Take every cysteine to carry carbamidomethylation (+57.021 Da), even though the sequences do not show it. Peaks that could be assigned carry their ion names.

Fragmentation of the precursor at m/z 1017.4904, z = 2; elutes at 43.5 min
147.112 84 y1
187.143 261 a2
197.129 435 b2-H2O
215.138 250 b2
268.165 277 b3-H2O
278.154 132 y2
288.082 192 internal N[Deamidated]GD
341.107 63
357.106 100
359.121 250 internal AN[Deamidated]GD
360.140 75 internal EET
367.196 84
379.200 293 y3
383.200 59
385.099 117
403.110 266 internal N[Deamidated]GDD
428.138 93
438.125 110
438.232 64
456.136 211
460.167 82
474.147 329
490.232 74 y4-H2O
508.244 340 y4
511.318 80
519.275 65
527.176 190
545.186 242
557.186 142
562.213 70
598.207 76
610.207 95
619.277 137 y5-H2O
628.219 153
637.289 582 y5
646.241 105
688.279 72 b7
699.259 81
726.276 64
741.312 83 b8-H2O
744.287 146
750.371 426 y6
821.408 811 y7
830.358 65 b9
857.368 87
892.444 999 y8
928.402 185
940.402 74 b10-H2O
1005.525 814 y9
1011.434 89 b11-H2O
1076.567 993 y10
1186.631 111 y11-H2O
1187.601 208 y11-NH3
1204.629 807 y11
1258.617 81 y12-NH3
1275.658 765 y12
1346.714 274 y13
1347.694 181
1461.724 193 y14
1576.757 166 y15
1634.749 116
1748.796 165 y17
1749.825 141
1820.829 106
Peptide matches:
  ITAN[Deamidated]GDDAAQALAAIEETMK - fairly confident, 85%
Theoretical neutral mass: 2032.9623 Da; Mass error: +1.9 ppm; Intensity explained: 75%; Bonds covered: 17 of 19; Neutral mass: 2032.966 Da

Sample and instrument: Digestion was done with trypsin. Spectra from Q Exactive HF, fragmentation method HCD.